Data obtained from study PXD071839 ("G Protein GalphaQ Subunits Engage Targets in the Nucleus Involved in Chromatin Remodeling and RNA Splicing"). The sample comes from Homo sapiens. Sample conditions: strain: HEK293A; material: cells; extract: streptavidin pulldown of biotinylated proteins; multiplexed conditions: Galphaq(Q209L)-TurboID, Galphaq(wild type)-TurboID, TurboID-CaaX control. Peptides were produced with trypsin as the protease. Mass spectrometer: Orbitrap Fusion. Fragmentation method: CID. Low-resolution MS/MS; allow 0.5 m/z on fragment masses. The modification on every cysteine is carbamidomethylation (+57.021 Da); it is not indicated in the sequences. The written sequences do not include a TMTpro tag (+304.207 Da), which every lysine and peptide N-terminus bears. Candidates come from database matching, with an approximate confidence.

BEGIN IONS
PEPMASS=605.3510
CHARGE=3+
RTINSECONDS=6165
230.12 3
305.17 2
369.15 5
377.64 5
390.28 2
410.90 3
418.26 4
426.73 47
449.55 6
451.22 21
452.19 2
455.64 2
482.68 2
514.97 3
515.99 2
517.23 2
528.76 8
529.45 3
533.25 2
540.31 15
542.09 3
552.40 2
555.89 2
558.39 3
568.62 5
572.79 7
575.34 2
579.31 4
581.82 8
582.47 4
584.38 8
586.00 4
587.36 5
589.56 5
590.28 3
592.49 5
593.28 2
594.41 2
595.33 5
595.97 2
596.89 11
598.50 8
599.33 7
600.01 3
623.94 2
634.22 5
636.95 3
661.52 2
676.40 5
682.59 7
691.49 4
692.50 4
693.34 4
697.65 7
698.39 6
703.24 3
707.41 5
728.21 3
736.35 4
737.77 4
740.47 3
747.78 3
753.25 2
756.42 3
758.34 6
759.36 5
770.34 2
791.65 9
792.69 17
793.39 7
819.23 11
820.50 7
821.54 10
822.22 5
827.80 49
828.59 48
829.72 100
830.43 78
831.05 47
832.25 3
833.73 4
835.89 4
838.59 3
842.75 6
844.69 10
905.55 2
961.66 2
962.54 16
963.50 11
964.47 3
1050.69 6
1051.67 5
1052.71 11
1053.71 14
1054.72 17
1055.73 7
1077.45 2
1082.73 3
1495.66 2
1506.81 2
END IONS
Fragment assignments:
451.22,y_1 +K
598.50,y_2 +F
758.34,y_3 +C
905.55,y_4 +F
962.54,y_5 +G
1077.45,y_6 +D
426.73,b_2++ +KD
528.76,b_4++ +GF
682.59,b_6++ +CF
740.47,y_3-H2O
452.19,y_1 isotope
963.50,y_5 isotope
Proposed sequence: KDGFCFK - highly likely, 90%
Formula: C65[13C]21H135N13[15N]6O20S | Calculated mass: 1813.0378 Da | Precursor error: -3.7 ppm | Intensity explained: 16% | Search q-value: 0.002